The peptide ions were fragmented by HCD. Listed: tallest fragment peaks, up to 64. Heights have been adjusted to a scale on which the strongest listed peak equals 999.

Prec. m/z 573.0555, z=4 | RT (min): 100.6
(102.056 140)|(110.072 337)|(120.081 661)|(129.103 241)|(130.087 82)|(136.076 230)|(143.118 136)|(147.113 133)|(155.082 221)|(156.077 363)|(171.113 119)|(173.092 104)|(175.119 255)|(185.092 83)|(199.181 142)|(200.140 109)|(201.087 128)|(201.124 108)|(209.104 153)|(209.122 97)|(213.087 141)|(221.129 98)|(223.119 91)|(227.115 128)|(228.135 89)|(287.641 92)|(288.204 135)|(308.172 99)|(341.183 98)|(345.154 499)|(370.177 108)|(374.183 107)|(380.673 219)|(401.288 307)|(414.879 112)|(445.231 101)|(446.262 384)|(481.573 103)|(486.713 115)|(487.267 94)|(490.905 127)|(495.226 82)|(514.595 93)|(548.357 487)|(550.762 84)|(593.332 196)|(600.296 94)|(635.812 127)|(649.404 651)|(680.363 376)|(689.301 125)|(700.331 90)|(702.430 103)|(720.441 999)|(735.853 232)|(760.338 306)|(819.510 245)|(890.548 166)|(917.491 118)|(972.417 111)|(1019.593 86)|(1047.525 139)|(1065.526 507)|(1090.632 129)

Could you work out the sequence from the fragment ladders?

The precursor's neutral mass is 2288.193 Da, given m/z 573.0555 and charge 4+.

Stepping through the y ions from the C-terminus, beginning from water plus a proton (19.018):
y1 175.119: +156.101 = R
y2 288.204: +113.085 = L/I
y3 401.288: +113.084 = L/I
y4 548.357: +147.069 = F
y5 649.404: +101.047 = T
y6 720.441: +71.037 = A
y7 819.510: +99.069 = V
y8 890.548: +71.038 = A
y9 1019.593: +129.045 = E
y10 1090.632: +71.039 = A
Step from the final y ion to the whole peptide (MH+): 1198.57 = a stretch of undetermined residues

From the N-terminus, the b series, with one proton (1.007) as its origin:
b2 209.104: +208.097 = a gap that could be A + H
b3 308.172: +99.068 = V
b4 445.231: +137.059 = H
b6 689.301: +244.070 = a gap that could be D + E, or M(+15.99) + P
b7 760.338: +71.037 = A
b9 972.417: +212.079 = a gap that could be D + P

Given the precursor mass, the b ion at 972.417 and the y ion at 1090.632 break bonds that are 227.16 apart: a gap that could be K + V

Together the steps give [208.097 Da]VH[244.070 Da]A[212.079 Da][227.16 Da]AEAVATFLLR, with each open stretch written as its mass. L = Leu or Ile.

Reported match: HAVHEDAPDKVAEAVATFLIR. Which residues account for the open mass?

HA weighs 208.096, for the gap of 208.097.
ED weighs 244.070, for the gap of 244.070.
PD weighs 212.080, for the gap of 212.079.
KV weighs 227.163, for the gap of 227.16.
Peptide mass: 2288.191 Da (calculated).

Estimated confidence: confident
Peaks accounted for: [(175.119, "y1"), (288.204, "y2"), (401.288, "y3"), (548.357, "y4"), (649.404, "y5"), (720.441, "y6"), (819.510, "y7"), (890.548, "y8"), (1019.593, "y9"), (1090.632, "y10"), (209.104, "b2"), (308.172, "b3"), (445.231, "b4"), (223.119, "b4(2+)"), (287.641, "b5(2+)"), (689.301, "b6"), (345.154, "b6(2+)"), (760.338, "b7"), (380.673, "b7(2+)"), (972.417, "b9"), (486.713, "b9(2+)"), (550.762, "b10(2+)"), (600.296, "b11(2+)"), (635.812, "b12(2+)"), (700.331, "b13(2+)"), (735.853, "b14(2+)"), (490.905, "b14(3+)"), (702.430, "y6-H2O"), (143.118, "internal AV-CO"), (155.082, "internal AT-H2O"), (171.113, "internal AV"), (173.092, "internal AT"), (185.092, "internal PD-CO"), (201.087, "internal AE"), (213.087, "internal PD"), (341.183, "internal PDK"), (102.056, "E immonium"), (110.072, "H immonium"), (120.081, "F immonium")]